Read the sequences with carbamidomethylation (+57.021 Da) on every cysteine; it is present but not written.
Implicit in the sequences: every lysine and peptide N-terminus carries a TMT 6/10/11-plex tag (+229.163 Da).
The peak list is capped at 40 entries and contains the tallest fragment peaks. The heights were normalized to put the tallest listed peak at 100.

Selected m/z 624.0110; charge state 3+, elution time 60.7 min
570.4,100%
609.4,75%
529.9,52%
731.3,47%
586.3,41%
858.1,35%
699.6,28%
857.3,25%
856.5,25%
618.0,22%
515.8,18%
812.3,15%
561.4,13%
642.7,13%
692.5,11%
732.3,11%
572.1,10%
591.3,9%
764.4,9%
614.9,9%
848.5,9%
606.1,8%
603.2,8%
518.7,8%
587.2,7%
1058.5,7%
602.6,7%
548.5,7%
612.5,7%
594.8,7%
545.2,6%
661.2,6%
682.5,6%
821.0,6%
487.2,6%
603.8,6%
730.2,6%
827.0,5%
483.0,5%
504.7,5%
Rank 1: unidentified

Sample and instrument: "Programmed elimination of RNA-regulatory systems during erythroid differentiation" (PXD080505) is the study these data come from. Organisms in this study: Homo sapiens and Mus musculus. The study asks how the CTLH (GID) ubiquitin ligase complex, directed by YPEL5, eliminates RNA-regulatory proteins during late erythropoiesis. These runs are the 12 basic reversed-phase fractions of one TMT-multiplexed proteomics experiment on sorted blood reticulocytes, apparently comparing mice deficient in UBE2H or MAEA (CTLH pathway components) with controls. Sample details: material: sorted blood reticulocytes; method: TMT multiplexed, SPS-MS3 with FAIMS; fraction: BPRP fraction 11. The proteins had been digested by trypsin. MS2 fragmentation method: CID. The fragment scans are low resolution (about ±0.5 m/z).